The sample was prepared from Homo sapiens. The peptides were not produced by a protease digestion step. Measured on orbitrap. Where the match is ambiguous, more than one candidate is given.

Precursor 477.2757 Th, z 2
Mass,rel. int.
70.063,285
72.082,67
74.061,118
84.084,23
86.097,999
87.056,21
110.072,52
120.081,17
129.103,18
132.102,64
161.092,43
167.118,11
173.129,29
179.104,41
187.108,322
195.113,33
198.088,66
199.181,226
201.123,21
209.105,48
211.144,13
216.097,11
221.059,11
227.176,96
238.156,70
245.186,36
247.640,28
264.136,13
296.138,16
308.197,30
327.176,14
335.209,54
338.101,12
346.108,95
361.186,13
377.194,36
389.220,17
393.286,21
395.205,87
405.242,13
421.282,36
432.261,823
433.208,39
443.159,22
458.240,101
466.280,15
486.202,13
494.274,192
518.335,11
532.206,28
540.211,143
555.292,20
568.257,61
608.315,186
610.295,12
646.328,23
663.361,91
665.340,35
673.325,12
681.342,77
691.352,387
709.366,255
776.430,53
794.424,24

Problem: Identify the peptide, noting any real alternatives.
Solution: HASVVNTLL - 0.99

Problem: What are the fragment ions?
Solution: 86.097 imm L/I, 691.352 b7-H2O, 187.108 int(SV), 709.366 b7, 494.274 b5, 608.315 b6, 74.061 imm T, 227.176 y2-H2O, 395.205 b4, 72.082 imm V, 198.088 int(NT-H2O), 132.102 y1, 110.072 imm H, 209.105 b2, 245.186 y2, 377.194 b4-H2O, 247.640 b5++, 87.056 imm N, 296.138 b3, 466.280 a5, 216.097 int(NT)

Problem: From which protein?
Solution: Ankyrin repeat domain-containing protein 50 (ANKRD50, Q9ULJ7), residues 793 to 801.

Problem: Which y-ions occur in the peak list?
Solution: y1 and y2.

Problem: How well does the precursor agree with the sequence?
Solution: Calculation gives m/z 477.2744, hence an error of +2.8 ppm.